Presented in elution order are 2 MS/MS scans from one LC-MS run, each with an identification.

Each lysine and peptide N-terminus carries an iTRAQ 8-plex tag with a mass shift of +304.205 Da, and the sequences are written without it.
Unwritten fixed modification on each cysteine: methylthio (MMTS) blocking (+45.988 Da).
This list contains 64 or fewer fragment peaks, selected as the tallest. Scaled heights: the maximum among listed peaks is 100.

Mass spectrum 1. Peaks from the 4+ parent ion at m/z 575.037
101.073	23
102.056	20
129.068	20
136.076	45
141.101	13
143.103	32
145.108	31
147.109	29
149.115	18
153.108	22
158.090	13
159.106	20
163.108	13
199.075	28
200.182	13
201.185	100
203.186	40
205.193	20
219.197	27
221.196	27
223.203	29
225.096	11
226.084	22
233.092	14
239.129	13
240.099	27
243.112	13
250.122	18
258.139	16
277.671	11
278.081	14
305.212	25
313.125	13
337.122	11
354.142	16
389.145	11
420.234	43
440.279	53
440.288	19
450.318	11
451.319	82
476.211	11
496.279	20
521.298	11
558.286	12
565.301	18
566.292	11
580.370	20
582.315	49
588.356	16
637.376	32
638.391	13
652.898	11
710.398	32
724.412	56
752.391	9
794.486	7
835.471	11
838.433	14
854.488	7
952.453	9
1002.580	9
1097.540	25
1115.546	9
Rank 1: NYQQNYQNSESGEK [0.99]
Modifications: only the fixed ones
Chemical formula: C83[13C]14H149N27[15N]2O35
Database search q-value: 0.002
Identified fragments: Imm-Y = 136.08, tag ion = 305.21, y1 = 451.32, b2-NH3 = 565.30, y2 = 580.37, b2 = 582.32, y3 = 637.38, y4 = 724.41, b4 = 838.43, b6-H2O = 1097.54, b6 = 1115.55

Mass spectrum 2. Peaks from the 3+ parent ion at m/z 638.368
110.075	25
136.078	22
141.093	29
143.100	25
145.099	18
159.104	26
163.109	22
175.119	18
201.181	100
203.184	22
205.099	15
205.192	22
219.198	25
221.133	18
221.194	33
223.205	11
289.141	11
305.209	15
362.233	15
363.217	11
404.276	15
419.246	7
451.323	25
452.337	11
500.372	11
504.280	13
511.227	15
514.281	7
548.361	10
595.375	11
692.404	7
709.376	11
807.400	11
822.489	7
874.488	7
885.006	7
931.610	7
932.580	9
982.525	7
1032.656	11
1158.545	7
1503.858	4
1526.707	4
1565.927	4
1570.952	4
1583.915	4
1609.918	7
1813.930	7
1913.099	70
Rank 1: GCTGVITLNRPK [0.90]
Modifications: only the fixed ones
Chemical formula: C68[13C]14H145N23[15N]2O22S2
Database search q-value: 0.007
Identified fragments: b1 = 362.23, y1 = 451.32, b2 = 511.23, y2 = 548.36, y5 = 931.61, y6 = 1032.66, parent = 1913.10

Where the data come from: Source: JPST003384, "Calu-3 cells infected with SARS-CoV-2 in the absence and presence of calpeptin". The sample originates from Homo sapiens. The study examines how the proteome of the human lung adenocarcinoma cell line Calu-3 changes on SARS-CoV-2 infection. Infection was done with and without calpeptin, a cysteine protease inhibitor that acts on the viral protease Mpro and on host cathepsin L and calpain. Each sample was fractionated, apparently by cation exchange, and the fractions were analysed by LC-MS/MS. Recorded for this sample: strain: Calu-3; material: cells. The proteins underwent trypsin digestion. Instrument: TripleTOF 5600.